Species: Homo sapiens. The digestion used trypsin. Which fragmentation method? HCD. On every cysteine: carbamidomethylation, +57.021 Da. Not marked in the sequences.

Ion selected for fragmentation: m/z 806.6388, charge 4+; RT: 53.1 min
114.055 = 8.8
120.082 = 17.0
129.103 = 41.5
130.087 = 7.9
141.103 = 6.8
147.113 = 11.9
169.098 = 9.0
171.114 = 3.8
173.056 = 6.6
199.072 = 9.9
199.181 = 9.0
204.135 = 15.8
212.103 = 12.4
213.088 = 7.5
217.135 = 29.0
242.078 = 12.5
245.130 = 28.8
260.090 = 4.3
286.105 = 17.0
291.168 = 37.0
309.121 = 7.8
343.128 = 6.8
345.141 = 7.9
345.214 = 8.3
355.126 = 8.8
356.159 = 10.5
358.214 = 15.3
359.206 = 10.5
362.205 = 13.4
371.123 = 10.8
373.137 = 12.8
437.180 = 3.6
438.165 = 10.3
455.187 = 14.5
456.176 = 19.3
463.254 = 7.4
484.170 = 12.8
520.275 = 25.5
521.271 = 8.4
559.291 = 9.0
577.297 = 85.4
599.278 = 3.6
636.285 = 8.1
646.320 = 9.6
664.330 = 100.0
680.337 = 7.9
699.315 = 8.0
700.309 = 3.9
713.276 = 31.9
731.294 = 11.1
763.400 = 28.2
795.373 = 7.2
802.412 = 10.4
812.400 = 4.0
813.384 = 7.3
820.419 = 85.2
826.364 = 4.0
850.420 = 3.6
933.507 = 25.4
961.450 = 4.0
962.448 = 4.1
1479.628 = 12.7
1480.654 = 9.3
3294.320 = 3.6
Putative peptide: [Acetyl]-AGDSEQTLQNHQQPNGGEPFLIGVSGGTASGK
Posterior probability: 0.99
Lower-ranked matches: -
Molecular formula: C135H211N41O51
Protein: Uridine-cytidine kinase 2 (UCK2, Q9BZX2)
Location: 2-33
Species: Homo sapiens
Neutral mass: 3222.526 Da
Stretches of unproven order: G2-D3, E5-T7, L8-L21
Fragment ions:
114.055 → b1
120.082 → F immonium
129.103 → y1-H2O
130.087 → y1-NH3
147.113 → y1
171.114 → internal IG
173.056 → internal GD
204.135 → y2
212.103 → internal PN
217.135 → internal PF-CO
242.078 → internal GDS-H2O
245.130 → internal PF
260.090 → internal GDS
286.105 → b3
291.168 → y3
345.141 → a4
355.126 → b4-H2O
358.214 → internal PFL
362.205 → y4
373.137 → b4
463.254 → y5
484.170 → b5-H2O
520.275 → y6
559.291 → y7-H2O
577.297 → y7
646.320 → y8-H2O
664.330 → y8
713.276 → b7-H2O
731.294 → b7
763.400 → y9
802.412 → y10-H2O
820.419 → y10
826.364 → b8-H2O
933.507 → y11